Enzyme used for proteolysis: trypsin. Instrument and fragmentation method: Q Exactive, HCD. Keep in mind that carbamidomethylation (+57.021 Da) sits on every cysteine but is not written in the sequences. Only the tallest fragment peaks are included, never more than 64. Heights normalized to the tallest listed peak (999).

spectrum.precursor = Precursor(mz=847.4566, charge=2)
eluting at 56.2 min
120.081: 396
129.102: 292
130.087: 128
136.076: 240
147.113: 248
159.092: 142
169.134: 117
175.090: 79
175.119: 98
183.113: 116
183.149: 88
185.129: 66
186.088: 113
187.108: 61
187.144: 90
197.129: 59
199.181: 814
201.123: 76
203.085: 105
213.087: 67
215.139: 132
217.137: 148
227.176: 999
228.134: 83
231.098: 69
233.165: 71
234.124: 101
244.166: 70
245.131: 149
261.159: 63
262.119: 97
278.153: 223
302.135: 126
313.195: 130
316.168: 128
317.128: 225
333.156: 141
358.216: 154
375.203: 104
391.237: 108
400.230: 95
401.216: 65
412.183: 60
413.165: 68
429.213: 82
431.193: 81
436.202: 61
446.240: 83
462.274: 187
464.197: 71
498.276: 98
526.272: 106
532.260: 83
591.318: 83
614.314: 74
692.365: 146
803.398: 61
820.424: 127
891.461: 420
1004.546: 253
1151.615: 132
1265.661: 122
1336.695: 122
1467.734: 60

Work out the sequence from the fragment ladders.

Precursor m/z 847.4566, charge 2+, neutral mass 1692.899 Da.

y ions in order from the C-terminus, measured from water plus a proton (19.018):
y1 147.113: +128.095 = K
y2 278.153: +131.040 = M
y3 391.237: +113.084 = L/I
y4 462.274: +71.037 = A
y5 591.318: +129.044 = E
y6 692.365: +101.047 = T
y7 820.424: +128.059 = Q
y8 891.461: +71.037 = A
y9 1004.546: +113.085 = L/I
y10 1151.615: +147.069 = F
y11 1265.661: +114.046 = N
y12 1336.695: +71.034 = A
y13 1467.734: +131.039 = M
From the last y ion up to MH+: 226.17 = maybe L/I + L/I

b ions read from the N-terminal end; the starting point is a proton (1.007):
b2 227.176: +226.169 = maybe L/I + L/I
b3 358.216: +131.040 = M

Reading, N- to C-terminus: <226.169>MANFLAQTEALMK (unresolved stretches are given as masses). L is written for L/I.

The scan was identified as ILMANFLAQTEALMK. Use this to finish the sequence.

226.169: IL, 226.168 by calculation
The whole peptide comes to 1692.894 Da, against 1692.899 measured.

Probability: 99%
Assigned peaks:
* 120.081 = F immonium
* 129.102 = y1-18
* 130.087 = y1-17
* 147.113 = y1
* 175.090 = int. MA-28
* 185.129 = int. LA
* 186.088 = int. AN
* 199.181 = a2
* 203.085 = int. MA
* 213.087 = int. TE-18
* 217.137 = int. LM-28
* 227.176 = b2
* 231.098 = int. TE
* 233.165 = int. FL-28
* 234.124 = int. NF-28
* 245.131 = int. LM
* 261.159 = int. FL
* 262.119 = int. NF
* 278.153 = y2
* 302.135 = int. TEA
* 316.168 = int. LMA
* 317.128 = int. MAN
* 333.156 = int. ANF
* 358.216 = b3
* 375.203 = int. NFL
* 391.237 = y3
* 446.240 = int. ANFL
* 462.274 = y4
* 464.197 = int. MANF
* 526.272 = b5-17
* 591.318 = y5
* 692.365 = y6
* 803.398 = y7-17
* 820.424 = y7
* 891.461 = y8
* 1004.546 = y9
* 1151.615 = y10
* 1265.661 = y11
* 1336.695 = y12
* 1467.734 = y13